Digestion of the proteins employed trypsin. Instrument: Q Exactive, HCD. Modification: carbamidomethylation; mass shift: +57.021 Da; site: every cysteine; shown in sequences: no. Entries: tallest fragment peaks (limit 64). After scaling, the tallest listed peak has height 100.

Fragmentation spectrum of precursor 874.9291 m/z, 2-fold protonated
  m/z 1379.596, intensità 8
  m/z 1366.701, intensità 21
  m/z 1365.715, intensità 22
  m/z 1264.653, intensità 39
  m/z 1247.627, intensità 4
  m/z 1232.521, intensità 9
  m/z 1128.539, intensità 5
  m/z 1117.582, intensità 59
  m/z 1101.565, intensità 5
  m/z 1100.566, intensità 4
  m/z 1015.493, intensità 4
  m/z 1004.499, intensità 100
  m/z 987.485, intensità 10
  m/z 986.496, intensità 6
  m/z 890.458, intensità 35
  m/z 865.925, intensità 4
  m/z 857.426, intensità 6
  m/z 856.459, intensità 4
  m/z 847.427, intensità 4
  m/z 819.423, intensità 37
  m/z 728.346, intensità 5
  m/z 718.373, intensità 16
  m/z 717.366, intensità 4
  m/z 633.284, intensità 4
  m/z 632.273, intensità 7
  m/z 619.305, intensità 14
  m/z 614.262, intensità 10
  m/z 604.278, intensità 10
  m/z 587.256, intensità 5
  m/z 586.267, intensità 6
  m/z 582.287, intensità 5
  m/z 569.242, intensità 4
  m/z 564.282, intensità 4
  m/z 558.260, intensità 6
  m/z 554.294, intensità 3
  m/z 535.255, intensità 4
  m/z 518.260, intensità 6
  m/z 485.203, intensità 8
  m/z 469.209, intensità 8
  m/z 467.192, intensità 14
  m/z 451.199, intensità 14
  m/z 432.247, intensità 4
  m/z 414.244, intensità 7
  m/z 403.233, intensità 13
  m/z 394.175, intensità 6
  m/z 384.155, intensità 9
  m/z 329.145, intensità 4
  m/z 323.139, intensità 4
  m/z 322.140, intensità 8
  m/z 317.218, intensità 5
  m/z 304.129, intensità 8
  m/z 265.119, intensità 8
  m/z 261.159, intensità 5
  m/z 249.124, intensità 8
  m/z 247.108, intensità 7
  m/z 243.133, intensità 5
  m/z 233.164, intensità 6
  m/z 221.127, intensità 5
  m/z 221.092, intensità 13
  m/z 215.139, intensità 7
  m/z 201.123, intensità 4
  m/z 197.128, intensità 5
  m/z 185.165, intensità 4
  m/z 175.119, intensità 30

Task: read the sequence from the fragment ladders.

Since the precursor at m/z 874.9291 has charge 2+, its neutral mass is 1747.844 Da.

The y-ion series, read from the C-terminus, with a start of 19.018 (water plus a proton):
y1 175.119: +156.101 = R
y3 403.233: +228.114 = possibly D + L/I, or E + V
y4 518.260: +115.027 = D
y5 619.305: +101.045 = T
y6 718.373: +99.068 = V
y7 819.423: +101.050 = T
y8 890.458: +71.035 = A
y9 1004.499: +114.041 = N
y10 1117.582: +113.083 = L/I
y11 1264.653: +147.071 = F
y12 1365.715: +101.062 = T
Whole peptide (MH+) minus the last y ion: 383.14 = an unresolved gap

We read the b series from the N-terminus, starting from a proton (1.007):
b2 221.092: +220.085 = possibly G + Y
b3 384.155: +163.063 = Y
b4 485.203: +101.048 = T
b5 632.273: +147.070 = F

These singly charged ions give only part of the sequence: <gap 220.085>YTFLNATVTD<gap 228.114>R. Each L may be isoleucine.

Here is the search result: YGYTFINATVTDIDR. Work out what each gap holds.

220.085: YG, 220.085 by calculation
228.114: ID, 228.111 by calculation
Whole peptide: calculated 1747.842 Da, measured 1747.844.

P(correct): 0.99
Peak labels:
m/z 1004.499: y9
m/z 1117.582: y10
m/z 1264.653: y11
m/z 819.423: y7
m/z 890.458: y8
m/z 175.119: y1
m/z 1365.715: y12
m/z 718.373: y6
m/z 619.305: y5
m/z 467.192: b4-H2O
m/z 221.092: b2
m/z 403.233: y3
m/z 614.262: b5-H2O
m/z 604.278: a5
m/z 987.485: y9-NH3
m/z 384.155: b3
m/z 485.203: b4
m/z 249.124: internal TF
m/z 322.140: internal GYT
m/z 469.209: internal GYTF
m/z 304.129: internal GYT-H2O
m/z 265.119: internal YT
m/z 632.273: b5
m/z 247.108: internal YT-H2O
m/z 518.260: y4
m/z 986.496: y9-H2O
m/z 233.164: internal FI-CO
m/z 221.127: internal TF-CO
m/z 261.159: internal FI
m/z 1101.565: y10-NH3 13C
m/z 1247.627: y11-NH3
m/z 1100.566: y10-NH3
m/z 201.123: internal TV
m/z 865.925: p-H2O++